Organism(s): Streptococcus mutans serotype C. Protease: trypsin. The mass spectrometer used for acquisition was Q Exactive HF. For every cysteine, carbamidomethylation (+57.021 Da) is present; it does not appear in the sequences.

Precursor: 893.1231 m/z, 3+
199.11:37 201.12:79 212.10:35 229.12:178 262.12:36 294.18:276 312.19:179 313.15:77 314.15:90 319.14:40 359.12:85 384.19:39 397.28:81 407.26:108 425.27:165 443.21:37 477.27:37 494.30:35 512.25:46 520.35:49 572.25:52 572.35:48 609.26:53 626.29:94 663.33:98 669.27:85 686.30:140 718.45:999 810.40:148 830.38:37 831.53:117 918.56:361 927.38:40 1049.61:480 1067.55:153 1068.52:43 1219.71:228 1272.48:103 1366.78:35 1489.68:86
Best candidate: LDVDENPNTAQNFGIMSIPTLLFK (confidence 0.99)
PTMs: none
Theoretical neutral mass: 2676.3469 Da
Precursor mass error: +0.2 ppm
Share of listed intensity explained: 80%
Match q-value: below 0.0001
From protein: Thioredoxin (trxA, A0AAX1K2Q5)
Position in protein: 55-78
Observed mass: 2676.347 Da
Fragment annotation: y6 = 718.45, y9 = 1049.61, y8 = 918.56, y2 = 294.18, y11 = 1219.71, internal IPT = 312.19, b2 = 229.12, internal IPTL = 425.27, b6 = 686.30, y7 = 831.53, y3 = 407.26, internal PNTAQN = 626.29, internal DEN = 359.12, b6-NH3 = 669.27, a2 = 201.12, internal PNT = 313.15, b5 = 572.25, y4 = 520.35, internal PTLLF = 572.35, internal PNTAQ = 512.25, internal NFG = 319.14, internal PNTA = 384.19, b4 = 443.21, internal PT = 199.11, internal NF = 262.12, y12 = 1366.78, internal NP = 212.10